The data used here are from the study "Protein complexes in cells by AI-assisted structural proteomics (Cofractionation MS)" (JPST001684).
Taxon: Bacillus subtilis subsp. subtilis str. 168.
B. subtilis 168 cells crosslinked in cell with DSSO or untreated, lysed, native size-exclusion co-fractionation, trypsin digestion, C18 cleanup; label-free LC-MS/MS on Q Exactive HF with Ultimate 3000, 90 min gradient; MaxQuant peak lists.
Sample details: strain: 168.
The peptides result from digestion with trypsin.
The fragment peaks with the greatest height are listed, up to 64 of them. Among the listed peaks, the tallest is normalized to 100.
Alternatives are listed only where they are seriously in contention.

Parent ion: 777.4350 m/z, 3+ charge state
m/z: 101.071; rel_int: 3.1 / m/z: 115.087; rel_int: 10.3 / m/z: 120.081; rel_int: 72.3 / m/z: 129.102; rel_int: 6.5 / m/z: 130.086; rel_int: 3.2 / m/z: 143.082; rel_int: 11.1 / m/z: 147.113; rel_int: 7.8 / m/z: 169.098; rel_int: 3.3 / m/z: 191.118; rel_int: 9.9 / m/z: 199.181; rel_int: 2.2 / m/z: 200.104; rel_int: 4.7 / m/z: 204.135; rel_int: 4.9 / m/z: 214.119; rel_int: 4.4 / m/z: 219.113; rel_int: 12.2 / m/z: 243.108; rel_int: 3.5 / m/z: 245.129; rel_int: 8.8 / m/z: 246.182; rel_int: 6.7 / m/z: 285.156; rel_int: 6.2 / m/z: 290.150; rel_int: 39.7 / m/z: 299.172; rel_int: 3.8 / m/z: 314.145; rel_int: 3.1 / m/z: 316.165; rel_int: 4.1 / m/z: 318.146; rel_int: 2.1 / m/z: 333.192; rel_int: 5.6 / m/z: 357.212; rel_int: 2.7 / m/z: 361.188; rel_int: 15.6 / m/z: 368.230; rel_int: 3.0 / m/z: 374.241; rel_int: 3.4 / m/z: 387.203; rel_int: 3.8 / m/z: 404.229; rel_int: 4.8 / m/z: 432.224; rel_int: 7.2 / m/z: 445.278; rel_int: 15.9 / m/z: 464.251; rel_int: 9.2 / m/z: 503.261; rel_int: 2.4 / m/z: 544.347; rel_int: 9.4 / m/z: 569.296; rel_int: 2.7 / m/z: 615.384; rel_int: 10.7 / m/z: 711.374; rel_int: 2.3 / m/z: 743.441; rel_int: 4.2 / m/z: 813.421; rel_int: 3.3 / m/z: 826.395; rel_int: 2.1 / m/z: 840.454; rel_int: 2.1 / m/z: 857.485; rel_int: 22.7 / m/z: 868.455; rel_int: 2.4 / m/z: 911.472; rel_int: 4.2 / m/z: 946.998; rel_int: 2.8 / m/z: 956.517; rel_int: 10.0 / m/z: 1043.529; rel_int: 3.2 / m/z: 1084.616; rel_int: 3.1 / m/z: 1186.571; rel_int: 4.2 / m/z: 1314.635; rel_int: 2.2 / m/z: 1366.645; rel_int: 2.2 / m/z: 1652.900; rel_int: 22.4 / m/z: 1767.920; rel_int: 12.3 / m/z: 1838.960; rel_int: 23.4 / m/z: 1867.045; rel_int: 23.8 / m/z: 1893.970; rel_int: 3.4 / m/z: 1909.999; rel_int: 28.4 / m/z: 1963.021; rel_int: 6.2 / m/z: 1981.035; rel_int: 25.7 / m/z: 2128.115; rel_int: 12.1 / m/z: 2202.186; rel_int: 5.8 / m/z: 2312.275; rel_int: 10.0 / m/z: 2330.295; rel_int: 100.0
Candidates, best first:
- LIFGRGEVERLPEELKPYGK | high
Modifications: none
Calculated mass: 2329.2794 Da
Organism: Bacillus subtilis
Measured neutral mass: 2329.283 Da
Order not shown by the fragments: L1-F3, G4-K16, P17-Y18
Assigned peaks: F immonium (120.081), y1-H2O (129.102), y1-NH3 (130.086), y1 (147.113), a2 (199.181), y2 (204.135), b3 (374.241), y4 (464.251), b16 (1867.045), p (2330.295)